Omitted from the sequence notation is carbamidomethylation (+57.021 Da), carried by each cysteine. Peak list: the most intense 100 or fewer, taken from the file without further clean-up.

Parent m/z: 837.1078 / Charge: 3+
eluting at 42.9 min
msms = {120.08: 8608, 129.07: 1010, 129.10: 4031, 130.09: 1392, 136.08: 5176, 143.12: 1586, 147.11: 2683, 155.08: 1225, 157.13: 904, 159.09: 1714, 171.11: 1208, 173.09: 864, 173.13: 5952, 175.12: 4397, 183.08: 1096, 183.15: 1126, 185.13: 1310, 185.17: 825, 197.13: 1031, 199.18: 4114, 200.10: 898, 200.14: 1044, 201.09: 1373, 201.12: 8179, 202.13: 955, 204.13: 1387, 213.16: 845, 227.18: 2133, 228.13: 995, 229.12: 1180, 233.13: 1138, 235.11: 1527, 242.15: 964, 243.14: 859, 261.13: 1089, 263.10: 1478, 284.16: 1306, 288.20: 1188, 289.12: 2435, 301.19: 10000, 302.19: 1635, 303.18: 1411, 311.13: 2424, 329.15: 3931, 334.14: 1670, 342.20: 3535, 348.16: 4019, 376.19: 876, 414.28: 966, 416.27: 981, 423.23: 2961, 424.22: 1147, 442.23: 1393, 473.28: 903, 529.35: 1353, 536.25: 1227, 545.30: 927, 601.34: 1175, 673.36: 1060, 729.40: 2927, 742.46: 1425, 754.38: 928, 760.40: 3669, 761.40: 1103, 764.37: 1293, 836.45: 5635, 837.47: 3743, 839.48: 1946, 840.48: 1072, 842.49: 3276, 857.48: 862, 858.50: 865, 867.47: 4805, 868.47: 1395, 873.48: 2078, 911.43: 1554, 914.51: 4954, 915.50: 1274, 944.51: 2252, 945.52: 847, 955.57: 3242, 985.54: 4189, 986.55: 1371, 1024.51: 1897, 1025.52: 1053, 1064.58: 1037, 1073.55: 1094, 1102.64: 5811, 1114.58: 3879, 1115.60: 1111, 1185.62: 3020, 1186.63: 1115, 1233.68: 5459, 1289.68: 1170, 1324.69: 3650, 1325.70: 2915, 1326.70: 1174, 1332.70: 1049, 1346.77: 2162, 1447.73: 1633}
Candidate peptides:
1. VEGRPGASLPPLDFEALSQELGAR, probability 99%
Chemical formula: C110H177N31O36
Calculated mass: 2508.2973 Da
Error: +1.7 ppm
Share of listed intensity explained: 28%
Bond coverage: 14 of 23
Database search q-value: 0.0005
From protein: Pyruvate carboxylase (PYC, Q8JHF6)
Measured neutral mass: 2508.302 Da
Peak identities: imm(F) at 120.08, y1 at 175.12, a2 at 201.12, a2+i at 202.13, b2 at 229.12, int. LGA at 242.15, y3 at 303.18, int. FEA at 348.16, int. LDF at 376.19, y4 at 416.27, int. PPLD at 423.23, b4-18 at 424.22, b4 at 442.23, y5 at 545.30, y6 at 673.36, b8 at 754.38, y7 at 760.40, y7+i at 761.40, a9 at 839.48, a9+i at 840.48, b9 at 867.47, b9+i at 868.47, y8 at 873.48, y9 at 944.51, y9+i at 945.52, y10 at 1073.55, b13 at 1289.68

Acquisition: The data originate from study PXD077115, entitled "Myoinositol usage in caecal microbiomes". The sample was prepared from Gallus gallus. The study asks how gut bacteria of laying hens use myo-inositol, using anaerobic enrichment cultures from ileal and caecal digesta of three hens grown in minimal medium without myo-inositol, with unlabelled myo-inositol or with 13C-labelled myo-inositol. Cultures were sampled over a 36 h time course for metaproteomics with protein stable-isotope probing and 13C-NMR metabolomics. Culture cell pellets washed in PBS, lysed in SDS buffer, SDS-PAGE with in-gel trypsin digestion, C18 stage-tip cleanup; label-free LC-MS/MS on Orbitrap; protein-SIP analysis with Sipros4. Conditions of this sample: material: enrichment culture cell pellet from caecal digesta; treatment: 13C-labelled myo-inositol, 1 mM; dose: 1 mM; time: 8 hour incubation; medium: anaerobic minimal medium, 39 °C. The sample was digested using trypsin. Instrument: Q Exactive HF, HCD.